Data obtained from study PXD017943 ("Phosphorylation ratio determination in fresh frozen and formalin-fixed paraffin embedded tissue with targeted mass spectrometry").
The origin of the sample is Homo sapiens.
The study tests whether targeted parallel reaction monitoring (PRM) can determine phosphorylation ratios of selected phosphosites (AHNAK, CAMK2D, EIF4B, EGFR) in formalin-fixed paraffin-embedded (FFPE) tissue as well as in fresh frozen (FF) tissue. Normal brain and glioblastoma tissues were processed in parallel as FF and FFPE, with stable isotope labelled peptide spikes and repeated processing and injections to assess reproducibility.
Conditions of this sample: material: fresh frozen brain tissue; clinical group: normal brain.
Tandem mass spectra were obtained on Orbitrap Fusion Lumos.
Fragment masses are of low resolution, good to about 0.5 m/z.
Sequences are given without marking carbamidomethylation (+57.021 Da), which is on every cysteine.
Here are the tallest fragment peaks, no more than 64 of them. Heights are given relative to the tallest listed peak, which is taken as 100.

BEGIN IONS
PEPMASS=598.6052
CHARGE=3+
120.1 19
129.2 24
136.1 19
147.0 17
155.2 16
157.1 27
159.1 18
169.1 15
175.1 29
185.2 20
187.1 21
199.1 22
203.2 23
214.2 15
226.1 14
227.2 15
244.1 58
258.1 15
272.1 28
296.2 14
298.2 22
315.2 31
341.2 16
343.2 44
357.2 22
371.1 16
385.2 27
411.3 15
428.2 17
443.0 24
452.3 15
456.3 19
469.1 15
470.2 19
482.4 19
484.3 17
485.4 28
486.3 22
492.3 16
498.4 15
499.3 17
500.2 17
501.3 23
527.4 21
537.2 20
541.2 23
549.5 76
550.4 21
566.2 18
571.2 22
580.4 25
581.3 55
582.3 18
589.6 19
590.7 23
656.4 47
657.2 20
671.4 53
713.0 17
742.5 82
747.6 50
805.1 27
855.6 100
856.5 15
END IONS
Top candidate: DVAKPSKDLCSHNS[+79.9663]R [leaning, 70%] / DVAKPSKDLCS[+79.9663]HNSR [doubtful, 20%]
The site of the modification is ambiguous.
Neutral mass: 1792.794 Da
Matched peaks, taking the likeliest candidate: y1-H2O = 157.1, y1 = 175.1, a2 = 187.1, y2-H3PO4 = 244.1, a3 = 258.1, y3 = 456.3, precursor-H3PO4+++ = 566.2, b6-H2O = 580.4, b6-NH3 = 581.3, y6-H3PO4 = 742.5